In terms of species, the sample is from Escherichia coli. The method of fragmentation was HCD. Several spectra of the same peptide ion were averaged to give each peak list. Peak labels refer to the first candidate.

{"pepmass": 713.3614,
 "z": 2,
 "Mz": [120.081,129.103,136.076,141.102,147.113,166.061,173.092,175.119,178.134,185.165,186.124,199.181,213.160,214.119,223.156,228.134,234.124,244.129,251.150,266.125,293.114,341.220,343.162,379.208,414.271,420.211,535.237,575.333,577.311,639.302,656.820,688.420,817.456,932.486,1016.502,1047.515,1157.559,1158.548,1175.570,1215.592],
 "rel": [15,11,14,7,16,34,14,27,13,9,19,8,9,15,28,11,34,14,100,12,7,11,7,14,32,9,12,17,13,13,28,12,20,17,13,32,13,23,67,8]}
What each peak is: y1 +R 175.12, y5 575.33, y6 +I 688.42, y7 +E 817.46, y8 +D 932.49, y9 +D 1047.52, y10 +Q 1175.57, y11++ +H 656.82, b2 +LH 251.15, b3 +Q 379.21, y10-H2O 1157.56, y10-NH3 1158.55, a2 223.16, internal LV-CO 185.17, internal LV 213.16, internal HQ 266.13
Rank 1: LHQDDEIGMLVR
Confidence in the match: confident
Modified residues: none
Theoretical neutral mass: 1424.7082 Da
Backbone bonds with an ion: 8 of 11
Order not shown by the fragments: G8-V11